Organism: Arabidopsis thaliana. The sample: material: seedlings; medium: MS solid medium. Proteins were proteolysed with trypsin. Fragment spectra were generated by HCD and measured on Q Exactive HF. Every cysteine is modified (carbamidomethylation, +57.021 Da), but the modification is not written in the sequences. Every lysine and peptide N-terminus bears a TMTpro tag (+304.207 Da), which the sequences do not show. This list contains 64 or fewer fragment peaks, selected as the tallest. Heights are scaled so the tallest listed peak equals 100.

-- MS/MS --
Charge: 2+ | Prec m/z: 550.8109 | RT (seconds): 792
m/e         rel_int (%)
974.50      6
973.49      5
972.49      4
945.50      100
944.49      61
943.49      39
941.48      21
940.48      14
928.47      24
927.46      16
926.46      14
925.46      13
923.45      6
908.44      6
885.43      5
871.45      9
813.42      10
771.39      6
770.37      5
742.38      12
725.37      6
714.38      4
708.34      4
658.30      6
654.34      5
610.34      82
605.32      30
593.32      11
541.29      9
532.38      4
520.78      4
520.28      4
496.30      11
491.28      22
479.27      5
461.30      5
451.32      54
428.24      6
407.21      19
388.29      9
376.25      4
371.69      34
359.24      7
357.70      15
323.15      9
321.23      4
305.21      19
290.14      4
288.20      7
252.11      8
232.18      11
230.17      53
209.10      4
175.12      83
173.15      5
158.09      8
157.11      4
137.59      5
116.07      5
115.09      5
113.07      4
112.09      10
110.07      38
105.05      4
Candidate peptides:
1. ADNHAIR | 99%
Calculated mass: 1099.6059 Da
Bonds covered: 6 of 6
Measured neutral mass: 1099.607 Da
Residues whose order the peaks leave open: none
Ion assignments: 110.07 imm. H | 112.09 imm. R-NH3 | 157.11 y1-H2O | 158.09 y1-NH3 | 175.12 y1 | 288.20 y2 | 305.21 tag ion | 323.15 internal-NHA | 359.24 y3 | 371.69 b4++ | 376.25 b1 | 407.21 b5++ | 479.27 y4-NH3 | 491.28 b2 | 496.30 y4 | 593.32 y5-NH3 | 605.32 b3 | 610.34 y5 | 708.34 y6-NH3 | 714.38 a4 | 725.37 y6 | 742.38 b4 | 813.42 b5